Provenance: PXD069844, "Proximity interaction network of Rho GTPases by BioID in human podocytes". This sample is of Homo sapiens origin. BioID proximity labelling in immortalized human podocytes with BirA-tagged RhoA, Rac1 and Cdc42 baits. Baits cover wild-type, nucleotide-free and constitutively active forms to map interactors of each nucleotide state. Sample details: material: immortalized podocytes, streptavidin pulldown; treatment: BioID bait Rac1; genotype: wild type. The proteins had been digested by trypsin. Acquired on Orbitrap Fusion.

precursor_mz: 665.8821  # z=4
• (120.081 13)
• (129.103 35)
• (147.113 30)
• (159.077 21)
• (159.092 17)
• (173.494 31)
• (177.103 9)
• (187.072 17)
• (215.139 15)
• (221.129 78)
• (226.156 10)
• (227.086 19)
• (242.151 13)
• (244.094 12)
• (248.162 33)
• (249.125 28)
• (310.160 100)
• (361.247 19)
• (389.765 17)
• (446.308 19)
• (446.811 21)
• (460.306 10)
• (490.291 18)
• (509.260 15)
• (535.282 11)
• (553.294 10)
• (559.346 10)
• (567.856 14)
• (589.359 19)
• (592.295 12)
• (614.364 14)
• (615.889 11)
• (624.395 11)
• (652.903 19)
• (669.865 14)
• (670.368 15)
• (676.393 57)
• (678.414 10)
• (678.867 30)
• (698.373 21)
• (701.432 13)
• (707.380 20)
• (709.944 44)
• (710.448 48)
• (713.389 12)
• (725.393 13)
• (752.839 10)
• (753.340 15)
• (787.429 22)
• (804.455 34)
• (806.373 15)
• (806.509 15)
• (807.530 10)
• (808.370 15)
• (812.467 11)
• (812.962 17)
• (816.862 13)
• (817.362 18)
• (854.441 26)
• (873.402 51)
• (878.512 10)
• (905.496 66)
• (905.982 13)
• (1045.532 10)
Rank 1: KPEKPLILQSLGPK[Biotin]TQSVEITK
ID confidence: strong, 90%
Not ruled out: none
Molecular formula: C120H206N30O35S
Calculated mass: 2659.4983 Da
Precursor error: +0.4 ppm
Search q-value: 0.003
Organism: Homo sapiens
Observed mass: 2659.499 Da
Residues the ladder does not order: K1-P2, E3-K4, P5-I7, Q9-S10
Annotation: 129.103 y1-18, 147.113 y1, 226.156 b2, 242.151 b4(2+), 248.162 y2, 361.247 y3, 460.306 b8(2+), 490.291 y4, 509.260 int(GPK[Biotin]), 559.346 b10-17(2+), 567.856 b10(2+), 589.359 y5, 615.889 b11-17(2+), 624.395 b11(2+), 652.903 b12(2+), 669.865 y10-18(2+), 670.368 y10-18(2+) M+1, 676.393 y6, 678.867 y10(2+), 698.373 y11-18(2+), 701.432 b13(2+), 707.380 y11(2+), 787.429 y7-17, 804.455 y7, 806.509 b7, 812.467 y20(3+), 878.512 b14(2+), 905.496 y8